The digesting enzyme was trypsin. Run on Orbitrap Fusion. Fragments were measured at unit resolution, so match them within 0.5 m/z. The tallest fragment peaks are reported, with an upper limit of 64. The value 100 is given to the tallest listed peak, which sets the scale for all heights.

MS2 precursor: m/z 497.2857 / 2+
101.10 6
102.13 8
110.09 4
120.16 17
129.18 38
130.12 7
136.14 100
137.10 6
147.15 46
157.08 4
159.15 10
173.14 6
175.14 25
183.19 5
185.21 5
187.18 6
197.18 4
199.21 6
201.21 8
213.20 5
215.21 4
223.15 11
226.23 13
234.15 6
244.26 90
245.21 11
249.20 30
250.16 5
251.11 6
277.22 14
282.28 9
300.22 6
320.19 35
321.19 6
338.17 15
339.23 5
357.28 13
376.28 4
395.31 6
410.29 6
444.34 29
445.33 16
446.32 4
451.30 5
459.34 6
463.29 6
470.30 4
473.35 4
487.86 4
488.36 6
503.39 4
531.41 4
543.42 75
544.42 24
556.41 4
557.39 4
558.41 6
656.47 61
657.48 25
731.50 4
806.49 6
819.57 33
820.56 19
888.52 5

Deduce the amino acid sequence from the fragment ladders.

The precursor has m/z 497.2857 and charge 2+, which gives a neutral mass of 992.557 Da.

From a start of water plus a proton (19.018), the y ions read from the C-terminal end:
y2 244.26: +225.24 = a mass that would fit K/Q + P
y3 357.28: +113.02 = L/I
y4 444.34: +87.06 = S
y5 543.42: +99.08 = V
y6 656.47: +113.05 = L/I
y7 819.57: +163.10 = Y
Between the last y ion and the whole peptide (MH+): 173.99 = a gap consistent with S + S

The b series goes from the N-terminus, and its starting value is a proton (1.007):
b2 175.14: +174.13 = a gap consistent with S + S
b3 338.17: +163.03 = Y
b4 451.30: +113.13 = L/I

The steps fix (174.13 Da)YLVSL(225.24 Da), where a mass stands for residues that they leave open. Each L may be isoleucine.

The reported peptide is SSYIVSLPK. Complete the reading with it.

174.13: SS, 174.064 by calculation
225.24: PK, 225.148 by calculation
Its calculated mass is 992.554 Da, and the precursor gives 992.557.

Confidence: 99%
Fragment annotation:
129.18,y1-H2O
136.14,Y immonium
147.15,y1 or a2
157.08,b2-H2O
175.14,b2
226.23,y2-H2O
244.26,y2
320.19,b3-H2O
338.17,b3
357.28,y3
410.29,y7(2+)
444.34,y4
451.30,b4
488.36,p-H2O(2+)
543.42,y5
544.42,y5 isotope
656.47,y6
657.48,y6 isotope
819.57,y7
820.56,y7 isotope
888.52,y8-H2O